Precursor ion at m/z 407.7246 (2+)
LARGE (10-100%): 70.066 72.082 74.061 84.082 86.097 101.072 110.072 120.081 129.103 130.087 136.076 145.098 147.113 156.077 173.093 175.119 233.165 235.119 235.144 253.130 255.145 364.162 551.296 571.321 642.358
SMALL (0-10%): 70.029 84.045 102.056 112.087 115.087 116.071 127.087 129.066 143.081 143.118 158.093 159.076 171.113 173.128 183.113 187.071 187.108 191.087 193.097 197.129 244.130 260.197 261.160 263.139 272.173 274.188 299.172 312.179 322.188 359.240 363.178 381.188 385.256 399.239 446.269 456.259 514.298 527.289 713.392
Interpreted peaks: 175.119 is y1 +R, 272.173 is y2 +P, 385.256 is y3 +L, 514.298 is y4 +E, 571.321 is y5 +G, 642.358 is y6 +A, 713.392 is y7 +A, 173.093 is b2 +TA, 244.130 is b3 +A, 158.093 is y1-NH3, 255.145 is y2-NH3, 74.061 is a1, 145.098 is a2, 70.066 is immonium P, 84.045 is immonium E-H2O, 86.097 is immonium L/I, 102.056 is immonium E, 112.087 is immonium R-NH3
Leading candidate: TAAGELPR
Probability: 0.99
Modified residues: none
Molecular formula: C34H59N11O12
Matched intensity: 34%
Backbone bonds with an ion: 7 of 7
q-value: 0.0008
Protein: Lysine--tRNA ligase (lysS, A0ABY3Z3N2)
Protein positions: 407-414
Taxon: Streptomyces rimosus
Neutral mass: 813.435 Da
Order not fixed by the main ion series: none

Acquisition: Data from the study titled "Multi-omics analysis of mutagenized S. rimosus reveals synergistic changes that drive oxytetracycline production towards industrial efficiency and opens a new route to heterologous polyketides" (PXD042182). Species: Streptomyces rimosus subsp. rimosus. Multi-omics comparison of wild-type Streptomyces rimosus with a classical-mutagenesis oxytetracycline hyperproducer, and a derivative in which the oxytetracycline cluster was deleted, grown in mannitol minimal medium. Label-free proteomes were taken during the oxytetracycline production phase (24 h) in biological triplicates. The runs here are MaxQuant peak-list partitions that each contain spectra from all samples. Conditions of this sample: material: cells. Digestion of the proteins employed trypsin. The peptides were measured on Q Exactive HF. The software merged each recognised isotope cluster into one peak at charge 1.